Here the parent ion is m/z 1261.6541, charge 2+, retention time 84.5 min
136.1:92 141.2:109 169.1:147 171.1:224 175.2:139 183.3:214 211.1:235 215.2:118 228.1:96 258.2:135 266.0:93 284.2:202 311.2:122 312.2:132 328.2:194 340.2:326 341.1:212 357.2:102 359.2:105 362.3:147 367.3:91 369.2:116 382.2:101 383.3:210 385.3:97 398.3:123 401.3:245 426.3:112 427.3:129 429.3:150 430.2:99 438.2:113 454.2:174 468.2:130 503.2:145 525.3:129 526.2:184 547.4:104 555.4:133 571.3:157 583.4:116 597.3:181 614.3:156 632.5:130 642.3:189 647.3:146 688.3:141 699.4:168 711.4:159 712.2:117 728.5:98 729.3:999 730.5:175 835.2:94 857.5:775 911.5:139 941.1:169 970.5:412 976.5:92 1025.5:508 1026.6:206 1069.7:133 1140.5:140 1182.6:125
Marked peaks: y4 (503.2), y6 (729.3), y7 (857.5), y8 (970.5), y9 (1069.7), y10 (1182.6), y16(2+) (941.1), y17(2+) (976.5), b2 (171.1), b3 (284.2), b6 (571.3), b7 (642.3), y2-18 (258.2), b5-18 (438.2), a7 or y5-18 (614.3), a8 or y6-18 (711.4), y6 iso1 (730.5)
Rank 1: AVLGDDAPVNSWDLVLKPENLEK
P(correct): 99%
Monoisotopic mass: 2521.3064 Da
Backbone bonds with an ion: 10 of 22
Precursor neutral mass: 2521.294 Da

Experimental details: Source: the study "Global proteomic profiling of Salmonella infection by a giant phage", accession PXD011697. Conditions of this sample: organism: Salmonella enterica serovar Typhimurium; material: cells; medium: M9CA medium with glucose. Protein digestion was performed with trypsin. The peptides were measured on Orbitrap Fusion Lumos. Fragment tolerance: 0.5 m/z.